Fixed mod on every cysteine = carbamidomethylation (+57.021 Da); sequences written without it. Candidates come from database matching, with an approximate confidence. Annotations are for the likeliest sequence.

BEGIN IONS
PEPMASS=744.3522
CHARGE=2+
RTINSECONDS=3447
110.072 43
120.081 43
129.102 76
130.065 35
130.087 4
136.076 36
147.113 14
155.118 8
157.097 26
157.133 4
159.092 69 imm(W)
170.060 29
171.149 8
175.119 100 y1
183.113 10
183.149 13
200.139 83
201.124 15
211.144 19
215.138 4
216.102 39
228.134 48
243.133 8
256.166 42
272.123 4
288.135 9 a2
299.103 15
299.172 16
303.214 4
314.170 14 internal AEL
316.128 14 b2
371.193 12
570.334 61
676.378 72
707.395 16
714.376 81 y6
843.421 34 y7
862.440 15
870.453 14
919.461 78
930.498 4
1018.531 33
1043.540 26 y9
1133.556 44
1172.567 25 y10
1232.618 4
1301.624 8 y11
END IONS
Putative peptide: WEESIEPAELER
Confidence: very high, 99%
Could also be: -
PTMs: none
Calculated monoisotopic mass: 1486.6940 Da
Precursor error: -2.8 ppm
Measured neutral mass: 1486.690 Da
Apparently also in the isolation window: GVVVDVGGEPGYAIR [z=2] - b2 157.097 | b3 256.166 | y6 676.378 | y8 862.440 | y9 919.461 | y10 1018.531 | y11 1133.556

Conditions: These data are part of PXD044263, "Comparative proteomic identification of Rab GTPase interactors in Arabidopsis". The sample material stems from Arabidopsis thaliana. Sample details: strain: Col-0; material: roots; treatment: naphthyl acetic acid; dose: 5 µM; time: 3 days after treatment (17 days growth); medium: 0.3x Murashige and Skoog, 1% sucrose, liquid; extract: anti-GFP co-immunoprecipitation of crosslinked microsomes. Digestion: trypsin. For these measurements the instrument was Q Exactive.